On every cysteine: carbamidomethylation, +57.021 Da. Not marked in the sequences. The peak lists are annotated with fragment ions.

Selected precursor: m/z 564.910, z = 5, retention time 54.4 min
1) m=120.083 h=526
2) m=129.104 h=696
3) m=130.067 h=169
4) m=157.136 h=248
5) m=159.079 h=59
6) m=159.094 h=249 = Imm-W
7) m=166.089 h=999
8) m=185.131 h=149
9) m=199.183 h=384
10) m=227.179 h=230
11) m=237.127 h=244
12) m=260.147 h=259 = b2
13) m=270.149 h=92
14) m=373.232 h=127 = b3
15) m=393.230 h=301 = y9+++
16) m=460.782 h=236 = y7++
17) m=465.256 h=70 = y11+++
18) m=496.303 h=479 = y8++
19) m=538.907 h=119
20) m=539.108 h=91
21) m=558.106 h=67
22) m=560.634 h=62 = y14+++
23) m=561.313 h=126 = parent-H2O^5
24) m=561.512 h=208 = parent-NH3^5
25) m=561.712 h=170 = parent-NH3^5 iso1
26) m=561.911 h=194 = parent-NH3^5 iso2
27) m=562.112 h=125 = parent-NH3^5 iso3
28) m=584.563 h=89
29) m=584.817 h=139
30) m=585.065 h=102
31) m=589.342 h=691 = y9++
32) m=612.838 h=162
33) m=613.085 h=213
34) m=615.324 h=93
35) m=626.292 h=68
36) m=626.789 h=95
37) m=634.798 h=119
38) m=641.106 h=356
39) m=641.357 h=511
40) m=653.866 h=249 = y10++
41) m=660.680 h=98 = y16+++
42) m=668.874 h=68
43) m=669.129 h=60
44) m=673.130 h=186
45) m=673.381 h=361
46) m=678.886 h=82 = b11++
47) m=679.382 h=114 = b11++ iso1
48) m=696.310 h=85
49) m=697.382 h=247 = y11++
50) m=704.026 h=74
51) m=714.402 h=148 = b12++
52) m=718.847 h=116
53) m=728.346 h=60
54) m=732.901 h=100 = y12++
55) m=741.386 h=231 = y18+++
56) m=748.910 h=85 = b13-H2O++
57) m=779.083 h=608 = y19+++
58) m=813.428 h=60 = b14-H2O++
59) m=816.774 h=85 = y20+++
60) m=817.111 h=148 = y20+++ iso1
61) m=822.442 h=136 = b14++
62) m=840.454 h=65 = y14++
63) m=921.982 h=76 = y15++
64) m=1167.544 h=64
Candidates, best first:
1. MKLIILEHYSQASEWAAKYIRNR (prob. 99%)
Mods: none
Calculated monoisotopic mass: 2819.4905 Da
Matched intensity: 45%
Protein: Glucosamine-6-phosphate deaminase 1 (GNPDA1, P46926)
Protein positions: 1-23
Organism: Homo sapiens
Precursor neutral mass: 2819.514 Da

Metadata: The sample was prepared from Homo sapiens. Proteins were subjected to digestion with trypsin. Fragmentation used: HCD.